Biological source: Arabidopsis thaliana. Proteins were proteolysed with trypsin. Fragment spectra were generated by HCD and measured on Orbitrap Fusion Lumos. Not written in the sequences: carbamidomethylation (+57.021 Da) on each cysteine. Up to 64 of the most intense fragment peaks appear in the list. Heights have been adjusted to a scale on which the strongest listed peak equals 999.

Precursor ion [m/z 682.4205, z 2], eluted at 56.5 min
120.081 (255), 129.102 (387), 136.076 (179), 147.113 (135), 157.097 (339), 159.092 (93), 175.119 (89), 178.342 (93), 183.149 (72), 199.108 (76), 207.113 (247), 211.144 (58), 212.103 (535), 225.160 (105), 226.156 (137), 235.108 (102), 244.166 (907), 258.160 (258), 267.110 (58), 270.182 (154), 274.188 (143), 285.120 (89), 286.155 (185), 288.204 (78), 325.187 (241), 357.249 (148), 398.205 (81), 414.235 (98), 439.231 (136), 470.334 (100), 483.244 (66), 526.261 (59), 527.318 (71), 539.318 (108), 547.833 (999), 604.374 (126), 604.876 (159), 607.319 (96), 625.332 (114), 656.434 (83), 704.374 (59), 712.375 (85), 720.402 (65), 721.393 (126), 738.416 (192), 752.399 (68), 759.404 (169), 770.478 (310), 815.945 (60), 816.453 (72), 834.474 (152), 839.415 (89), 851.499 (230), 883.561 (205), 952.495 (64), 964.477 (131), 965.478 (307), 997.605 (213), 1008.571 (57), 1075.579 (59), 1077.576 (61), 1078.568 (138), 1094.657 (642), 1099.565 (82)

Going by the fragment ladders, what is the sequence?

The precursor m/z of 682.4205 at charge 2+ translates to a neutral mass of 1362.826 Da.

y series from the C-terminal end, starting value H2O + H+ (19.018):
y1 147.113: +128.095 = K
y2 244.166: +97.053 = P
y3 357.249: +113.083 = L/I
y4 470.334: +113.085 = L/I
y6 656.434: +186.100 = a mass that would fit S + V
y7 770.478: +114.044 = N
y8 883.561: +113.083 = L/I
y9 997.605: +114.044 = N
y10 1094.657: +97.052 = P
From the last y ion to the intact peptide (MH+): 269.18 = a mass that would fit L/I + R

Stepping through the b ions from the N-terminus, beginning from a proton (1.007):
b(n) 157.097: +156.090 = a mass that would fit R, or G + V
b(n) 270.182: +113.085 = L/I

From these steps alone: (156.090 Da)LPNLN(186.100 Da)LLPK. Each L may be isoleucine.

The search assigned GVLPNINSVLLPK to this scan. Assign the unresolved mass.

GV weighs 156.090, for the gap of 156.090.
SV weighs 186.100, for the gap of 186.100.
Whole peptide: calculated 1362.823 Da, measured 1362.826.

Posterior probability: 99%
Fragment ions: 147.113 y1+; 244.166 y2+; 357.249 y3+; 470.334 y4+; 656.434 y6+; 770.478 y7+; 883.561 y8+; 997.605 y9+; 1094.657 y10+; 547.833 y10++; 604.374 y11++; 157.097 b2+; 270.182 b3+; 226.156 y2-H2O+; 539.318 y10-NH3++; 129.102 a2+; 183.149 int(LP-CO); 211.144 int(LP); 212.103 int(PN); 325.187 int(LPN); 414.235 int(INSV); 439.231 int(PNIN); 526.261 int(PNINS); 625.332 int(PNINSV); 604.876 y11++ iso1